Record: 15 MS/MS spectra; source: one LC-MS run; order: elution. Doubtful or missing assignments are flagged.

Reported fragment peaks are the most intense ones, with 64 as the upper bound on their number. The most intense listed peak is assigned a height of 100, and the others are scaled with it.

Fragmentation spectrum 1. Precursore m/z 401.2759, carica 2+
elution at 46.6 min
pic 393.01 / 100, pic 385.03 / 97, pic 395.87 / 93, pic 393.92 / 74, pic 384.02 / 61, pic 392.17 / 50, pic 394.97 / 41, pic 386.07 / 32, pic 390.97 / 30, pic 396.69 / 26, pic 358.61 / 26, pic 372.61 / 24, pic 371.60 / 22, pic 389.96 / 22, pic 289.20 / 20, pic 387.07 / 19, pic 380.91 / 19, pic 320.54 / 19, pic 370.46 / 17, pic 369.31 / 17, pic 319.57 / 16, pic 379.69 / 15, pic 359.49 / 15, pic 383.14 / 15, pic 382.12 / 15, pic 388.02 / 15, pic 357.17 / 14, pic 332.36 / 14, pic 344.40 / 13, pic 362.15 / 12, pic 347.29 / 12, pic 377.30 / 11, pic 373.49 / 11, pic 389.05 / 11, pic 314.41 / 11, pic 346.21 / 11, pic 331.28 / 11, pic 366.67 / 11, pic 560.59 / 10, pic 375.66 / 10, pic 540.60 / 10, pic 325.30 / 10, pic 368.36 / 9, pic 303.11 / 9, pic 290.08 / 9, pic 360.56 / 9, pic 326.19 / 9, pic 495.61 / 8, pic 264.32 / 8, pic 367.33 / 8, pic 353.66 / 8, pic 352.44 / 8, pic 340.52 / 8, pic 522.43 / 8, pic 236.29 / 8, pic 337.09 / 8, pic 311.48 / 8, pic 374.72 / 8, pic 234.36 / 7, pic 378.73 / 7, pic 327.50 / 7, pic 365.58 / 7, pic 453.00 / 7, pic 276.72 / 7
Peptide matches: unknown

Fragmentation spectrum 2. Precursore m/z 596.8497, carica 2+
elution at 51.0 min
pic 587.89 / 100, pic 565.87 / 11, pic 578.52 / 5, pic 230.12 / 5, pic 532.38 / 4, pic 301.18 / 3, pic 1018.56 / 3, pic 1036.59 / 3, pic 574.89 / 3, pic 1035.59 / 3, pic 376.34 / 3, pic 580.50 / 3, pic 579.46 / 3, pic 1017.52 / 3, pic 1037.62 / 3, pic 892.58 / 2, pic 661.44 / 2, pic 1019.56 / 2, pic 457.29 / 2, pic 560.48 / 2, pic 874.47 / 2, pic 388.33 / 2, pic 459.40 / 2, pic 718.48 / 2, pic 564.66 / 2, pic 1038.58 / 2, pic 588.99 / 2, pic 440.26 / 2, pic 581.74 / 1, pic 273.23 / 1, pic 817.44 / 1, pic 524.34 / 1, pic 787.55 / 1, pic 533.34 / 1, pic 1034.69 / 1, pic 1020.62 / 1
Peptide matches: unidentified

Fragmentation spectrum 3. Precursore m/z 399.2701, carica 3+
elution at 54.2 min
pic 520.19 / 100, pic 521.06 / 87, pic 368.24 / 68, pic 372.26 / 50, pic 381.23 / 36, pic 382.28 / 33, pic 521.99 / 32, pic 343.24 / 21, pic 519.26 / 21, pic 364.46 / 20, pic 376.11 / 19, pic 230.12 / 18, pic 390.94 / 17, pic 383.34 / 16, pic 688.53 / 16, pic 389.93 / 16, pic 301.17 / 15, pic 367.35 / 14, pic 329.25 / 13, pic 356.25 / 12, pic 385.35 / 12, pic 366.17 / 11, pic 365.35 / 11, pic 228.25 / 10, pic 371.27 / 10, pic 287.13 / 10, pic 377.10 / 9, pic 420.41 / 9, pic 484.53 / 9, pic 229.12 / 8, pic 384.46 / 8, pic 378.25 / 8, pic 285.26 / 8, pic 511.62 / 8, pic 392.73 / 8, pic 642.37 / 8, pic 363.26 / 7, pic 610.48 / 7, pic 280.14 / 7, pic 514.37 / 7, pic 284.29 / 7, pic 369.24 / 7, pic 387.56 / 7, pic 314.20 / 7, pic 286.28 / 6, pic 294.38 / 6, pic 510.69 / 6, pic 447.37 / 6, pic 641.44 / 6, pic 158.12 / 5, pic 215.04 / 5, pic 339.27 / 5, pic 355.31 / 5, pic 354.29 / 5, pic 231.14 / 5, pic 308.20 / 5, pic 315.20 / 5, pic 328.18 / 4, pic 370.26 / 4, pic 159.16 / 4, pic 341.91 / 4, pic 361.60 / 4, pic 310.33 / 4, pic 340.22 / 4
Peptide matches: not identified

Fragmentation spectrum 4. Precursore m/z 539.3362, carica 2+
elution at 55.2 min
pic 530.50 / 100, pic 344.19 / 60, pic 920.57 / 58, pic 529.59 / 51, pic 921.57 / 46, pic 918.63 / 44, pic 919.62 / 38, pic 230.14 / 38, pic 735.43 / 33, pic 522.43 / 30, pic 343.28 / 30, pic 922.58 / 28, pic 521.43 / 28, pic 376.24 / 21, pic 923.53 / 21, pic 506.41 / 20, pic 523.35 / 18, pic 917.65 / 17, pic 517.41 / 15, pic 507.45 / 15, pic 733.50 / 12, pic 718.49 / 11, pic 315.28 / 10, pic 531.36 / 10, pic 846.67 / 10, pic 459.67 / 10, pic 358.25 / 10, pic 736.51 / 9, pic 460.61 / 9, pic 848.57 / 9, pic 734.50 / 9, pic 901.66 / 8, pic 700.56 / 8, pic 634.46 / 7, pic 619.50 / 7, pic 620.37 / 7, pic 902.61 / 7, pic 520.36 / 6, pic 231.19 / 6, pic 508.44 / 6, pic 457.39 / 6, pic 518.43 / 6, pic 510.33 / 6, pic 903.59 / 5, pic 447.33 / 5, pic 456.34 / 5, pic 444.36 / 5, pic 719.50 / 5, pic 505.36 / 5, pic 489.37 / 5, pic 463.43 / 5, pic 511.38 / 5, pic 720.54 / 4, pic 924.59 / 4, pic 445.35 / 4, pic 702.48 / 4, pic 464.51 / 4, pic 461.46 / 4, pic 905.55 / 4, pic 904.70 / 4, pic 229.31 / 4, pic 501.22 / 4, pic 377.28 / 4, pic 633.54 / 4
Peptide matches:
1. [TMT6plex]-ITQFLAR (prob. 0.65)
Peak labels:
m/z 315.28: a1+
m/z 343.28: b1+
m/z 444.36: b2+
m/z 489.37: y4-NH3+
m/z 506.41: y4+
m/z 530.50: parent-H2O++
m/z 634.46: y5+
m/z 702.48: b4-NH3+
m/z 718.49: y6-NH3+
m/z 735.43: y6+
m/z 736.51: y6+ M+1

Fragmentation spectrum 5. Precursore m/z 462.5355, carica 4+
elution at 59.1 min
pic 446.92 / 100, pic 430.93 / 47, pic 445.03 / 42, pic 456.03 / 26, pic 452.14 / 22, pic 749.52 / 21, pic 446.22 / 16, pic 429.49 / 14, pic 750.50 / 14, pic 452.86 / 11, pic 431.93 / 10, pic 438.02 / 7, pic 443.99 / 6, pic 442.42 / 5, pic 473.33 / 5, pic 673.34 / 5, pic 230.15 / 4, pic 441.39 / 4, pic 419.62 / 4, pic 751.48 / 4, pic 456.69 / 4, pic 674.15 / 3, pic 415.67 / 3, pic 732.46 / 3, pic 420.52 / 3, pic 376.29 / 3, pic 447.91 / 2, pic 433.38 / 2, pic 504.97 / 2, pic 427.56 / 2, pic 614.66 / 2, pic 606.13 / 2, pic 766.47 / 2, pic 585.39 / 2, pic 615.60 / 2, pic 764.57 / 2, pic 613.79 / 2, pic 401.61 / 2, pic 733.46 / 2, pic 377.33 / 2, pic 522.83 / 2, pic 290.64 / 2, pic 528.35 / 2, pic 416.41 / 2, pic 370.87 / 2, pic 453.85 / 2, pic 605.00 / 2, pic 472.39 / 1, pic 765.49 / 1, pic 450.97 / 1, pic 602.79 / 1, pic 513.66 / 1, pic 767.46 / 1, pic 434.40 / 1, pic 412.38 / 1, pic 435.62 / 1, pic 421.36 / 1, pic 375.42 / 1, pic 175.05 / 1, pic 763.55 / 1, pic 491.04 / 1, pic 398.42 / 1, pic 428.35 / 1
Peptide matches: unidentified

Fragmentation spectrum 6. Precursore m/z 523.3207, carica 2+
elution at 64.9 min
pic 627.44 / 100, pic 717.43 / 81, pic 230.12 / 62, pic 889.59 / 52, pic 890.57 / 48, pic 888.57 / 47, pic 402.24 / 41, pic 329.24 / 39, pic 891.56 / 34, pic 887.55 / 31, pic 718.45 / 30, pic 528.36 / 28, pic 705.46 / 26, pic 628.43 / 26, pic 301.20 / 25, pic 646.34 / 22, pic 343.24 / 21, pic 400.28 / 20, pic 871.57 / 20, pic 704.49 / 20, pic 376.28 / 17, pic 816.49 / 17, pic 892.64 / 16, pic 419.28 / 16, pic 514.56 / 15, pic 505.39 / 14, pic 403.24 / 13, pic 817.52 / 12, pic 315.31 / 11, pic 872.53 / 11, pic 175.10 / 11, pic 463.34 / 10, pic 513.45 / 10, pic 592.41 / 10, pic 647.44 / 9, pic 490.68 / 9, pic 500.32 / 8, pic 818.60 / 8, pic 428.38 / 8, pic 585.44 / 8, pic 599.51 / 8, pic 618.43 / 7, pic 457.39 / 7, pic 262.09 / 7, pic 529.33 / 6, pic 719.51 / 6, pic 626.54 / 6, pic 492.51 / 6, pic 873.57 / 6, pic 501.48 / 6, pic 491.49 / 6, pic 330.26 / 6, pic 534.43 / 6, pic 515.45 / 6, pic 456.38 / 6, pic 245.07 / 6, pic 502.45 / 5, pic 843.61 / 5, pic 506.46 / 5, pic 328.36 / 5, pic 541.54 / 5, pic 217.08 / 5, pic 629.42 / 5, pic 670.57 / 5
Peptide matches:
1. [TMT6plex]-VAGAVPFR (prob. 0.90)
Residues the ladder does not order: P6-F7
Peak labels:
m/z 175.10: y1+
m/z 301.20: a1+
m/z 329.24: b1+
m/z 400.28: b2+
m/z 402.24: y3-NH3+
m/z 403.24: y3-NH3+ M+1
m/z 419.28: y3+
m/z 457.39: b3+
m/z 500.32: a4+ or y4-H2O+
m/z 514.56: parent-H2O++
m/z 528.36: b4+
m/z 529.33: b4+ M+1
m/z 599.51: a5+
m/z 627.44: b5+
m/z 628.43: b5+ M+1
m/z 646.34: y6+
m/z 647.44: y6+ M+1
m/z 717.43: y7+
m/z 718.45: y7+ M+1
m/z 843.61: a7+
m/z 871.57: b7+
m/z 872.53: b7+ M+1

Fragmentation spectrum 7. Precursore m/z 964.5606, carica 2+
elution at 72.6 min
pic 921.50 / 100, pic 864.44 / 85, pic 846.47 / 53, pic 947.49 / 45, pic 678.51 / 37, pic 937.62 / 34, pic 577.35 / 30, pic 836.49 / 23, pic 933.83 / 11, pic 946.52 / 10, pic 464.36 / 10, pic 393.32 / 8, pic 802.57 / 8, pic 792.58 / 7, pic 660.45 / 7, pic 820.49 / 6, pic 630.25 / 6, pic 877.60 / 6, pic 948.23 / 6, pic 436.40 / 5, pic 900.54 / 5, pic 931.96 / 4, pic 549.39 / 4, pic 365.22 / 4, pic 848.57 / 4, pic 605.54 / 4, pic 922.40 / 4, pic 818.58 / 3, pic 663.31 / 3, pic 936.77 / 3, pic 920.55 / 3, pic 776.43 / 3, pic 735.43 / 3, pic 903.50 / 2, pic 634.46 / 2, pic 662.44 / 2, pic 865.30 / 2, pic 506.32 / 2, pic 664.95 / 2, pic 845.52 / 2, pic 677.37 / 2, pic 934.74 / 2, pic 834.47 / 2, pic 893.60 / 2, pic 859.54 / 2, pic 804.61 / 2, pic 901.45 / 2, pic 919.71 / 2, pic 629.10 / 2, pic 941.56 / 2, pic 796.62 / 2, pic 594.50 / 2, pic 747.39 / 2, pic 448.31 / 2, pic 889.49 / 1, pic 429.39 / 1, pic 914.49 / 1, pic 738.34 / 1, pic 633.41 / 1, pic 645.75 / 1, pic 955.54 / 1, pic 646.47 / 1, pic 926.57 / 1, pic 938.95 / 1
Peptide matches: no reliable match

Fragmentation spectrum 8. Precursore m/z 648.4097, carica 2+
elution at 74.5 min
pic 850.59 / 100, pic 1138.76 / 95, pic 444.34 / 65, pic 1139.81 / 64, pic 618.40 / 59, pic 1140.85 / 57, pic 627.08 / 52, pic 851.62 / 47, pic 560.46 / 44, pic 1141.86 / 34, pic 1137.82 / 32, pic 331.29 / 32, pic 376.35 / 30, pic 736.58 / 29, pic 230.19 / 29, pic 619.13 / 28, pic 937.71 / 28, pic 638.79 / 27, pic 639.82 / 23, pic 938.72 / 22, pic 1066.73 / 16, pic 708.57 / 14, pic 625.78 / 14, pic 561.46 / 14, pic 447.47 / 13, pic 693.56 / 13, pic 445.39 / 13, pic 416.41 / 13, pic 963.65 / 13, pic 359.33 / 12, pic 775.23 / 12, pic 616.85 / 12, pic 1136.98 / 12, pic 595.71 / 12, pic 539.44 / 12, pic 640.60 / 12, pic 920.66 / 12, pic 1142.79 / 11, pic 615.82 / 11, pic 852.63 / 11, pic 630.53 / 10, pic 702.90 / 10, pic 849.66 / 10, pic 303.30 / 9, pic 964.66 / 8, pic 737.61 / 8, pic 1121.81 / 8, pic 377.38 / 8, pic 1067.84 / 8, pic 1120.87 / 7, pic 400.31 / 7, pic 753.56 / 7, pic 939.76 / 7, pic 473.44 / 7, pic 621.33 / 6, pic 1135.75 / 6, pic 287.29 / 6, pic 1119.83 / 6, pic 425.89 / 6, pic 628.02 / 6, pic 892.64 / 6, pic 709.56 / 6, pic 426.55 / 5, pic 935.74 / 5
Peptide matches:
1. [TMT6plex]-TLHRISAIR (prob. 0.45)
Peak labels:
m/z 303.30: a1+
m/z 331.29: b1+
m/z 359.33: y3+
m/z 416.41: a2+
m/z 425.89: b5++
m/z 444.34: b2+
m/z 445.39: b2+ M+1
m/z 850.59: b5+
m/z 851.62: b5+ M+1
m/z 920.66: b6-NH3+
m/z 937.71: b6+
m/z 1121.81: b8+

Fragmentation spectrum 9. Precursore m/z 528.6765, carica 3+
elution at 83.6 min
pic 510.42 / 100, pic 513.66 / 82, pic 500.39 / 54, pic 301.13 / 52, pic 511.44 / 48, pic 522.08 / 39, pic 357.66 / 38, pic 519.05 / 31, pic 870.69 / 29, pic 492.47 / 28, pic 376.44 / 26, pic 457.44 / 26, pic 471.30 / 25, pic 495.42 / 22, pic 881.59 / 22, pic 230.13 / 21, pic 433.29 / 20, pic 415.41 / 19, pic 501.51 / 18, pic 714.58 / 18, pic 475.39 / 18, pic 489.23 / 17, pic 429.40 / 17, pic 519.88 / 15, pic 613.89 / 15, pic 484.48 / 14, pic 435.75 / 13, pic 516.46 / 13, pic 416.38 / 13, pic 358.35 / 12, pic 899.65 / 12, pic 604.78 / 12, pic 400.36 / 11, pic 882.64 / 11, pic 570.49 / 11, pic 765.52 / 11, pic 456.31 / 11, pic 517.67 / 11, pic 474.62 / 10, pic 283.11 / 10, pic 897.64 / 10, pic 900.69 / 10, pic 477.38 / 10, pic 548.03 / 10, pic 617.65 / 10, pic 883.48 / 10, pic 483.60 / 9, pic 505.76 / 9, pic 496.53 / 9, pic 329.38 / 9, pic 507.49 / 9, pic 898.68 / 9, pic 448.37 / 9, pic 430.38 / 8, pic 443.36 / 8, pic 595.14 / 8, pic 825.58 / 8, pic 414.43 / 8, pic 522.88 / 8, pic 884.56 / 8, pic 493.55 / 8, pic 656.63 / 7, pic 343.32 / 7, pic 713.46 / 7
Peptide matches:
1. [TMT6plex]-ALELLTPQLK[TMT6plex] (prob. 0.90)
Residues the ladder does not order: E3-L4, L5-T6, Q8-L9
Peak labels:
m/z 301.13: b1+
m/z 376.44: y1+
m/z 414.43: b2+
m/z 484.48: b7++
m/z 617.65: y3+
m/z 656.63: b4+
m/z 714.58: y4+
m/z 870.69: b6+

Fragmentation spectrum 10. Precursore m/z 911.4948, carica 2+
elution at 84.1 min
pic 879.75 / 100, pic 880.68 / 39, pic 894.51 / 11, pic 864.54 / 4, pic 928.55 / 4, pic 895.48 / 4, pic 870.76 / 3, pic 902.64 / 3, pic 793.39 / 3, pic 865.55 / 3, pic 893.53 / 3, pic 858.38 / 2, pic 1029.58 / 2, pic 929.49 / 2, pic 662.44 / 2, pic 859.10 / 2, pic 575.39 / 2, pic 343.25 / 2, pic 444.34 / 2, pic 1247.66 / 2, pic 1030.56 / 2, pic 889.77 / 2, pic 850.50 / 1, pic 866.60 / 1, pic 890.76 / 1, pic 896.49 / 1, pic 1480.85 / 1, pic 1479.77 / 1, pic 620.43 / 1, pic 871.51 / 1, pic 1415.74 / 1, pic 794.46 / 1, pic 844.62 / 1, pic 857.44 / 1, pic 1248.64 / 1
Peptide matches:
1. [TMT6plex]-LTMSMTPPLVSM[Oxidation]LR (prob. 0.90)
Residues the ladder does not order: P7-R14
Peak labels:
m/z 343.25: b1+
m/z 444.34: b2+
m/z 575.39: b3+
m/z 662.44: b4+
m/z 793.39: b5+
m/z 794.46: b5+ M+1
m/z 894.51: b6+
m/z 895.48: b6+ M+1
m/z 902.64: parent-H2O++
m/z 928.55: y8+
m/z 929.49: y8+ M+1
m/z 1029.58: y9+
m/z 1030.56: y9+ M+1

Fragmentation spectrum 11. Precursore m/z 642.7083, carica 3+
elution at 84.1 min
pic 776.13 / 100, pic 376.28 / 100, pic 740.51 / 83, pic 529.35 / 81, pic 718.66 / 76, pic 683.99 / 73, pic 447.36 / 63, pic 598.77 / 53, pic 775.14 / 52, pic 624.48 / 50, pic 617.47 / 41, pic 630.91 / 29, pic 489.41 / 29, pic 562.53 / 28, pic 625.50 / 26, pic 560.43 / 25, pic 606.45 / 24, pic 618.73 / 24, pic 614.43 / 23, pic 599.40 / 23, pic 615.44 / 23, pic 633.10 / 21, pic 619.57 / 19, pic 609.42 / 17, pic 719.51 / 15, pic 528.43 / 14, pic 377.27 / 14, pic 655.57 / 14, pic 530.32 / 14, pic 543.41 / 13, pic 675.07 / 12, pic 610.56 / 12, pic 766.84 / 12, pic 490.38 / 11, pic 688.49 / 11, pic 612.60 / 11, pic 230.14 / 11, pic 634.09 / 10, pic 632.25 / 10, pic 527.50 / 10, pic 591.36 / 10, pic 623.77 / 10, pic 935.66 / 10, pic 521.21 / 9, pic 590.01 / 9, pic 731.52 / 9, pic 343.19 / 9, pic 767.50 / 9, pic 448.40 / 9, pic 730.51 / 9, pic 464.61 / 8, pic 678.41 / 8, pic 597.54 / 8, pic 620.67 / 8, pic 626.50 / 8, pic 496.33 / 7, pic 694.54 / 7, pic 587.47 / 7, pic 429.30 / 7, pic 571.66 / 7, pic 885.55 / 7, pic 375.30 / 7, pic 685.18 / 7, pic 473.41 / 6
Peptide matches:
1. [TMT6plex]-TSFLGTVNM[Oxidation]LGLAK[TMT6plex] (prob. 0.95)
Residues the ladder does not order: T1-L4, G5-V7, N8-M9
Peak labels:
m/z 376.28: y1+
m/z 377.27: y1+ M+1
m/z 429.30: y2-H2O+
m/z 447.36: y2+
m/z 448.40: y2+ M+1
m/z 496.33: y7++
m/z 543.41: y3-NH3+
m/z 560.43: y3+
m/z 587.47: y9-H2O++
m/z 590.01: b9-H2O++
m/z 598.77: b9++
m/z 617.47: y4+
m/z 655.57: b10++
m/z 675.07: b11-H2O++
m/z 678.41: b4+
m/z 683.99: b11++
m/z 730.51: y5+
m/z 740.51: b12++
m/z 776.13: b13++
m/z 935.66: b7+

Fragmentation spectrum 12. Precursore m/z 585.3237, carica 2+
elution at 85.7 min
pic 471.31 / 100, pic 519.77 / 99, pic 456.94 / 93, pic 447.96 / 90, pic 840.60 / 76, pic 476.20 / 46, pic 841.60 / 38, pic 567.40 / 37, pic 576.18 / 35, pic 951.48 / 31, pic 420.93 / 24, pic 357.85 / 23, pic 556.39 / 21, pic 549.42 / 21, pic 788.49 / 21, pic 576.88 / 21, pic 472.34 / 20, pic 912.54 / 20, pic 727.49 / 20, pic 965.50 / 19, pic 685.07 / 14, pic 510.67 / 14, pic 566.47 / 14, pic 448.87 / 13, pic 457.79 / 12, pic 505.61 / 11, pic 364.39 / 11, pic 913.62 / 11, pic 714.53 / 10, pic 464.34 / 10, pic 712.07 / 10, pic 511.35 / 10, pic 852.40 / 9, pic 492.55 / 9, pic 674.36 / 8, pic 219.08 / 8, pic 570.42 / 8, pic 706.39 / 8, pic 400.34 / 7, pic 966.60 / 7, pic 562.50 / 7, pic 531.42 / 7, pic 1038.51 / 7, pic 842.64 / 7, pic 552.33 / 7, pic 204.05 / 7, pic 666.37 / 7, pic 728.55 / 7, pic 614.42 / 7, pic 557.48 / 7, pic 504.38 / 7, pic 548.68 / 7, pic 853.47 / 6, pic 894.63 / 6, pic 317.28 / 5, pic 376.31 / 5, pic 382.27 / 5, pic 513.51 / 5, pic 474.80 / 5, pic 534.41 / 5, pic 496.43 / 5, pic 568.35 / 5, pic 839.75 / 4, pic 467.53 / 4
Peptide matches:
1. [TMT6plex]-SFPLNYSI (prob. 0.80)
Peak labels:
m/z 219.08: y2+
m/z 317.28: b1+
m/z 382.27: y3+
m/z 464.34: b2+
m/z 496.43: y4+
m/z 576.18: parent-H2O++
m/z 674.36: b4+
m/z 706.39: y6+
m/z 788.49: b5+
m/z 951.48: b6+
m/z 1038.51: b7+

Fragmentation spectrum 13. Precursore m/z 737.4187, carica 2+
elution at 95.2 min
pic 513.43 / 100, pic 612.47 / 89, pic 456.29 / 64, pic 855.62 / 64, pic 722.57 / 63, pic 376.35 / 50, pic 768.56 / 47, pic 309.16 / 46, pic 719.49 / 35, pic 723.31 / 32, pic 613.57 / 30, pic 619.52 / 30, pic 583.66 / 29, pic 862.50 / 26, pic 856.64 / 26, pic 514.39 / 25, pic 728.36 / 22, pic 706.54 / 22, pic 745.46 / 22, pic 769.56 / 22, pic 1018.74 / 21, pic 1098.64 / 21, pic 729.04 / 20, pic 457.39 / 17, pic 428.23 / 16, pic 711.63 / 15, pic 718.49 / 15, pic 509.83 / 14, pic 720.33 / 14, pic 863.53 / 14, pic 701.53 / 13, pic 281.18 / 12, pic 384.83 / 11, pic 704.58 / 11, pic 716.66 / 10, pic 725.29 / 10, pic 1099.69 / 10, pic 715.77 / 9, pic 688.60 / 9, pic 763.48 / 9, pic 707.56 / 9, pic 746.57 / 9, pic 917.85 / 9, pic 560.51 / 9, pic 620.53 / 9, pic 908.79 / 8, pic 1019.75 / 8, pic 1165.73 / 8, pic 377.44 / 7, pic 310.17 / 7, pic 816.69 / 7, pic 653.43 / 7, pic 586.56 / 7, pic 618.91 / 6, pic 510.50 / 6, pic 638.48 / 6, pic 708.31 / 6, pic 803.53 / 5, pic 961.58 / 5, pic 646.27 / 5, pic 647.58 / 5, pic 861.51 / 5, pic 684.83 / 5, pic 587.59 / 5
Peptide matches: no reliable match

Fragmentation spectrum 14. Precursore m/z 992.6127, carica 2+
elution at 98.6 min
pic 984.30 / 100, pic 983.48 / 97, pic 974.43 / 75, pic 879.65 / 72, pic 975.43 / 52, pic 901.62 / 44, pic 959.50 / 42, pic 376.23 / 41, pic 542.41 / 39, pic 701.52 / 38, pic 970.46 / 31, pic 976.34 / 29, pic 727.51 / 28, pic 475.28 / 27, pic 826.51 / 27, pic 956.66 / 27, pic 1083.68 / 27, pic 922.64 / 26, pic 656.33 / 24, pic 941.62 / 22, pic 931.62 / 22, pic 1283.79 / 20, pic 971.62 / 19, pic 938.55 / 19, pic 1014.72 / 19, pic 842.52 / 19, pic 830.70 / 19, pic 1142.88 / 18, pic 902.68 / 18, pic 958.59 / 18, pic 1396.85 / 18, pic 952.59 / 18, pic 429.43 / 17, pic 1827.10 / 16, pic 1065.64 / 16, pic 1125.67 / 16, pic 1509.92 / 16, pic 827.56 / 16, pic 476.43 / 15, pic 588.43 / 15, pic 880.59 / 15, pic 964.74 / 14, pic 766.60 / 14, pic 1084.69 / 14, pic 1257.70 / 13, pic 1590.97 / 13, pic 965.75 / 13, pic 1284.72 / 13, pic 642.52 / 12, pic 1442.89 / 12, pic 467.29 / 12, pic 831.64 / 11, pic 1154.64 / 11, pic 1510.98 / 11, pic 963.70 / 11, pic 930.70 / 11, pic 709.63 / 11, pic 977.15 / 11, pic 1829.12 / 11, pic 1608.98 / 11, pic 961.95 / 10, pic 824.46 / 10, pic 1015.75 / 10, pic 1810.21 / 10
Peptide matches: no confident match

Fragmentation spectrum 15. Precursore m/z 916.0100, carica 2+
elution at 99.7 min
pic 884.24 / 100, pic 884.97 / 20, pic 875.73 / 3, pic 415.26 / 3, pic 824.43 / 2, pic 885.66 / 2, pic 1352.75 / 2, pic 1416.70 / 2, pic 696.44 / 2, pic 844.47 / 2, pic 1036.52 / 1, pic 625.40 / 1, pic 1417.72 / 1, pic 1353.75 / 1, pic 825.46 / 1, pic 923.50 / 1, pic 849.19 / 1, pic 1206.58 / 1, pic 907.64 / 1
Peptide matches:
1. [TMT6plex]-ANPLAQVLSAAM[Oxidation]MLR (prob. 0.45)
2. [TMT6plex]-ANPLAQVLSAAMM[Oxidation]LR (prob. 0.45)
Peak labels, assuming the first:
m/z 415.26: b2+
m/z 824.43: b6+
m/z 825.46: b6+ M+1
m/z 923.50: b7+

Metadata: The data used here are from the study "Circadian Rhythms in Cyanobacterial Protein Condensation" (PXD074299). Sample organism: Synechococcus elongatus PCC 7942 = FACHB-805. Pellet and supernatant proteins chloroform-methanol extracted, trypsin digested, TMT labelled and fractionated; nano C18 Reprosil column, 180 min ACN gradient, Orbitrap Fusion Lumos DDA top20 HCD. The digesting enzyme was trypsin. The peptide ions were fragmented by CID; the mass spectrometer was Orbitrap Fusion Lumos. Fragments were measured at unit resolution, so match them within 0.5 m/z.